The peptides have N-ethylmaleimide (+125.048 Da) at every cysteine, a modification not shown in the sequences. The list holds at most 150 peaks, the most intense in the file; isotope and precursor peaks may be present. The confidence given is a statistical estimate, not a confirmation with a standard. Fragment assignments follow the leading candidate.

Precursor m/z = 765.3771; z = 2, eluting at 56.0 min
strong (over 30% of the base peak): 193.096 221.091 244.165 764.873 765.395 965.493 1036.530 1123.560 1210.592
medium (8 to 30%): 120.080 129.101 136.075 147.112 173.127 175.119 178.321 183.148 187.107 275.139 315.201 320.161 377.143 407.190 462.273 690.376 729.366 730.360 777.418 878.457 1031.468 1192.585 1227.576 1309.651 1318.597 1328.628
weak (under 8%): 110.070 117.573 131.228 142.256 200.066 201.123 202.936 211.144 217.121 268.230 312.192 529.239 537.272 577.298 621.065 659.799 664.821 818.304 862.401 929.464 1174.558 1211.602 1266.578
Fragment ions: 147.11 y(1)+, 244.17 y(2)+, 315.20 y(3)+, 462.27 y(4)+, 577.30 y(5)+, 690.38 y(6)+, 777.42 y(7)+, 878.46 y(8)+, 965.49 y(9)+, 1036.53 y(10)+, 1123.56 y(11)+, 1210.59 y(12)+, 1309.65 y(13)+, 221.09 b(2)+, 320.16 b(3)+, 407.19 b(4)+, 129.10 y(1)-H2O+, 1192.59 y(12)-H2O+, 193.10 a(2)+, 173.13 internal-SL-CO, 187.11 internal-VS, 201.12 internal-SL, 120.08 imm. F, 136.08 imm. Y, 1211.60 y(12)+ 13C
Likeliest peptide: GYVSSASTSLDFAPK [almost certain]
Modified residues: none | Chemical formula: C68H104N16O24 | Calculated monoisotopic mass: 1528.7409 Da | Precursor error: -0.8 ppm | Backbone bonds with an ion: 13 of 14 | Taxon: Rhodotorula toruloides | Residues whose order the peaks leave open: G1-Y2

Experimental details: Species in the dataset: Yarrowia lipolytica and Rhodotorula toruloides. Cryomilled cells lysed in SDS, reduced, NEM-alkylated, methanol-chloroform precipitated, UPS2 spiked, LysC/trypsin digested, medium-pH reverse-phase fractionated into 24 fractions; label-free DDA on nLC-1200 with Orbitrap Fusion Lumos, 90-min gradient. Sample conditions: strain: IFO0880; material: cells; method: label-free data-dependent acquisition, Orbitrap Fusion Lumos. Digest: trypsin. Precursors were fragmented using HCD.